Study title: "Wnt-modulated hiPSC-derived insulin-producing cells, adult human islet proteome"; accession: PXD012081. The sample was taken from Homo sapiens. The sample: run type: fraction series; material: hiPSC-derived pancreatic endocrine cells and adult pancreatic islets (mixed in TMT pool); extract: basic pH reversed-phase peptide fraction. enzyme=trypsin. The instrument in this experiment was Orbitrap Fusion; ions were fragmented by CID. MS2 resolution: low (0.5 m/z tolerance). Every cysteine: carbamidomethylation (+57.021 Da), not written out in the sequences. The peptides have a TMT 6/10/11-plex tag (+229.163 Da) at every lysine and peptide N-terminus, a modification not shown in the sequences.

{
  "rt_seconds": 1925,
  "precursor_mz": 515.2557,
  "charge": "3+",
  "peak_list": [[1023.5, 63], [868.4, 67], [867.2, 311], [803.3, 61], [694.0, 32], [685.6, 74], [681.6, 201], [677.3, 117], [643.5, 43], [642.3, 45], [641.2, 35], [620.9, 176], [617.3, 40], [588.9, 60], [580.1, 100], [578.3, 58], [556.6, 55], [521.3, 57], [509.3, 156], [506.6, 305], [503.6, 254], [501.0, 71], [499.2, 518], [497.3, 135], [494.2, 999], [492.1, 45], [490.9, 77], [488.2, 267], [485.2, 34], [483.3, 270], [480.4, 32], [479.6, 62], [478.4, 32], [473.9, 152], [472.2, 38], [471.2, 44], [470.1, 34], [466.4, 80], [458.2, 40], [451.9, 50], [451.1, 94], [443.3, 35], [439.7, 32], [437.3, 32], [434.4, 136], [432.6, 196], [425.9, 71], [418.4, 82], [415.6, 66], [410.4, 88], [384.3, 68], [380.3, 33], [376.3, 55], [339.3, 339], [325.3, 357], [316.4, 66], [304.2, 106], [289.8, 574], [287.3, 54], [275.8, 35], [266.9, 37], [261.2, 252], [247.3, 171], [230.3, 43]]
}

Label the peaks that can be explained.
304.2 y2
580.1 y4
867.2 y6
434.4 y6++
1023.5 y8
384.3 b2
521.3 b3
261.2 b3++
578.3 b4
289.8 b4++
677.3 b5
339.3 b5++
432.6 b6++
620.9 b9++
473.9 b7-H2O++
503.6 y8-NH3++ or y8-H2O++
509.3 precursor-H2O+++
868.4 y6 isotope

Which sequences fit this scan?
GPHGVWTM(ox)EER
Reliability: very strong, 99%